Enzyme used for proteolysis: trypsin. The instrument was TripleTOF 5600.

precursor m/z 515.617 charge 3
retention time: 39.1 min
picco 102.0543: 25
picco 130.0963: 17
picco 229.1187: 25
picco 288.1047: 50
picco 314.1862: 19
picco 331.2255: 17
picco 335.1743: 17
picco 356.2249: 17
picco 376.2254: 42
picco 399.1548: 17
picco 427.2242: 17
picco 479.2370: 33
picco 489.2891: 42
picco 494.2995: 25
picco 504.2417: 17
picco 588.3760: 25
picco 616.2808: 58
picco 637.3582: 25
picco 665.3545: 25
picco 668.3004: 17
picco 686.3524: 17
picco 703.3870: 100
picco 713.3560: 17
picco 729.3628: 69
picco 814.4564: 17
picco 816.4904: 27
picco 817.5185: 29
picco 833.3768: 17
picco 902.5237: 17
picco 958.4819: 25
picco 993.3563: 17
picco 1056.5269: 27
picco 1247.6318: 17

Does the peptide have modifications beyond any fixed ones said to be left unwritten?
Yes, the peptide has acetylation on the N-terminus.

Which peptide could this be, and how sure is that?
[+42.0106]-MNKAELIDVLTQK
Confidence in the match: secure

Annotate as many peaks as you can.
102.0543 = immonium E, 229.1187 = internal ID, 288.1047 = b2+, 314.1862 = internal NKA, 376.2254 = y3+, 479.2370 = b8++, 588.3760 = y5+, 616.2808 = b5+, 703.3870 = y6+, 729.3628 = b6+, 816.4904 = y7+, 1056.5269 = b9+

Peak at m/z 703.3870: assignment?
m/z 703.3870, ion y6+, the last 6 residues (DVLTQK), charge 1+.

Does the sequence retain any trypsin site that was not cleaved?
1 missed: after K3.